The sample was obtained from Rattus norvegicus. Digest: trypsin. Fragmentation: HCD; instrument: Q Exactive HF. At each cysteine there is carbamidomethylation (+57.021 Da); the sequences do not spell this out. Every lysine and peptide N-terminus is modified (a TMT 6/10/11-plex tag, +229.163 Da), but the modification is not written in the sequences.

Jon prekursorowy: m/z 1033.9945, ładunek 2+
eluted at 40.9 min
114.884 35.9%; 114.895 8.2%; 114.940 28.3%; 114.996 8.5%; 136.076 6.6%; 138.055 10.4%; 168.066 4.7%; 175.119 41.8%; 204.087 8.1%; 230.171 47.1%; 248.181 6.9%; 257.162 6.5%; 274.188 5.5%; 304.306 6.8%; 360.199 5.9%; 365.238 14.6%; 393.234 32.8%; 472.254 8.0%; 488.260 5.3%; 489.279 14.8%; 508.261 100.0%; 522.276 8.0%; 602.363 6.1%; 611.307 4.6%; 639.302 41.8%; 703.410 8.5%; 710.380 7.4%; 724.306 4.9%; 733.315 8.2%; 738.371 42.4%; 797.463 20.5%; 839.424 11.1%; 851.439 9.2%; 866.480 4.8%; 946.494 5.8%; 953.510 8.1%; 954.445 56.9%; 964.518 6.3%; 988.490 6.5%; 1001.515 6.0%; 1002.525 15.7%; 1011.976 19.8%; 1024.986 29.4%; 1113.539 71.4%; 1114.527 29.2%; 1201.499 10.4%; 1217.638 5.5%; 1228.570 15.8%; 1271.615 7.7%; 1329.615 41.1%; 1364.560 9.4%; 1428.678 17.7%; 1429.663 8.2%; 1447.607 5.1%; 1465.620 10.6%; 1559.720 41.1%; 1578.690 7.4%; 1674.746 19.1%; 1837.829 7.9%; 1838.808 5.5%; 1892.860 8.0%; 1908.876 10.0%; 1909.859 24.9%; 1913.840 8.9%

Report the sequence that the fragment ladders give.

A precursor at m/z 1033.9945 with charge 2+ means a neutral mass of 2065.974 Da.

y series, reading in from the C-terminus, initial value water plus a proton (19.018):
y1 175.119: +156.101 = R
y2 274.188: +99.069 = V
y4 489.279: +215.091 = a gap, perhaps N + T, or Q + S
y5 602.363: +113.084 = L/I
y6 703.410: +101.047 = T
y7 866.480: +163.070 = Y
y8 953.510: +87.030 = S
y9 1113.539: +160.029 = C(+57.02)
y10 1228.570: +115.031 = D
y11 1329.615: +101.045 = T
y12 1428.678: +99.063 = V
y13 1559.720: +131.042 = M
y14 1674.746: +115.026 = D
Difference between MH+ and the last y ion: 392.24 = Y with the terminal +229.16

The b series is read from the N-terminus and starts from a proton (1.007):
b1 393.234: +392.227 = Y with the terminal +229.16
b2 508.261: +115.027 = D
b3 639.302: +131.041 = M
b4 738.371: +99.069 = V
b5 839.424: +101.053 = T
b6 954.445: +115.021 = D
b8 1201.499: +247.054 = a gap, perhaps C(+57.02) + S
b9 1364.560: +163.061 = Y
b10 1465.620: +101.060 = T
b11 1578.690: +113.070 = L/I
b ion 1892.860: +314.170 = a gap, not read here
Interval from the last b ion to the full peptide (MH+ less H2O): 156.11 = R

From these steps alone: YDMVTDCSYTL<215.091>VR. L is written for L/I.

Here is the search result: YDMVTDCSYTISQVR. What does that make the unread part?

Gap 215.091 -> SQ (215.091)
Whole peptide: calculated 2065.965 Da, measured 2065.974.

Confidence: 0.99
What each peak is: Imm-Y = 136.076, y1 = 175.119, cleaved tag = 230.171, y2-17 = 257.162, y2 = 274.188, a1 = 365.238, b1 = 393.234, y4-17 = 472.254, y4 = 489.279, b2 = 508.261, y5 = 602.363, a3 = 611.307, b3 = 639.302, y6 = 703.410, a4 = 710.380, b4 = 738.371, b5 = 839.424, y7 = 866.480, y8 = 953.510, b6 = 954.445, precursor-18^2 = 1024.986, y9 = 1113.539, b8 = 1201.499, y10 = 1228.570, y11 = 1329.615, b9 = 1364.560, y12 = 1428.678, b10-18 = 1447.607, b10 = 1465.620, y13 = 1559.720, b11 = 1578.690, y14 = 1674.746, b14 = 1892.860